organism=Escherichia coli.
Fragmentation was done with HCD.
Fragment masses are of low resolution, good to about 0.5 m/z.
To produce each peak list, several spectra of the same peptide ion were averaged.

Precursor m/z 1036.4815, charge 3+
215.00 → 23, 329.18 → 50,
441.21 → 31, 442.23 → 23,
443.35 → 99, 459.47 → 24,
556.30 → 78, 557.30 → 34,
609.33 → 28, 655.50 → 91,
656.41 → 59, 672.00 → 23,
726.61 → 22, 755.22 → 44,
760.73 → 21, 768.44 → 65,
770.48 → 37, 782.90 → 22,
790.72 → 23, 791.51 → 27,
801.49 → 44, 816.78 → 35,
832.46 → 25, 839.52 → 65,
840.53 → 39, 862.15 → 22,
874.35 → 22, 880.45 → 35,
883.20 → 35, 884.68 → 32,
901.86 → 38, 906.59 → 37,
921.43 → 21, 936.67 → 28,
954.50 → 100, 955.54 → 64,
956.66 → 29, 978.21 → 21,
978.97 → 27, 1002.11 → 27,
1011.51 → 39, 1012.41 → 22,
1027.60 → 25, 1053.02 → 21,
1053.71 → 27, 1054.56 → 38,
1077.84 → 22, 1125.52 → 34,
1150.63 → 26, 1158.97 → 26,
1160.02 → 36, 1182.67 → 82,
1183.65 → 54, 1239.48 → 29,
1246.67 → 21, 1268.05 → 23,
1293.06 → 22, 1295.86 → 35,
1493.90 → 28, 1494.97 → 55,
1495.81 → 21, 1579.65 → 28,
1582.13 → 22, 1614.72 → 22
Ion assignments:
m/z 329.18: y3 +PGR
m/z 443.35: y4 +N
m/z 556.30: y5 +L
m/z 655.50: y6 +V
m/z 768.44: y7 +L
m/z 839.52: y8 +A
m/z 954.50: y9 +D
m/z 1053.71: y10 +V
m/z 1182.67: y11 +E
m/z 1295.86: y12 +L
m/z 1493.90: y14 +PT
m/z 790.72: y15++ +S
m/z 755.22: b6
m/z 883.20: b7 +Q
m/z 1011.51: b8 +Q
m/z 1125.52: b9 +N
m/z 1614.72: b14
m/z 1077.84: b19++
m/z 215.00: y2-NH3
m/z 936.67: y9-H2O
m/z 609.33: b5-H2O
m/z 1268.05: b23-NH3++ or b23-H2O++
m/z 557.30: y5 iso1
m/z 840.53: y8 iso1
m/z 955.54: y9 iso1
m/z 1012.41: b8 iso1
m/z 1183.65: y11 iso1
Candidate sequences:
1. SHWSEQQQNN(+0.98)DN(+0.98)GSPTLEVDALVLNPGR (prob. 80%)
2. SHWSEQQQN(+0.98)NDN(+0.98)GSPTLEVDALVLNPGR (prob. 15%)
Source protein: Transcriptional regulatory protein CpxR (cpxR, P0AE88) | Position in protein: 118-145 | Species: Escherichia coli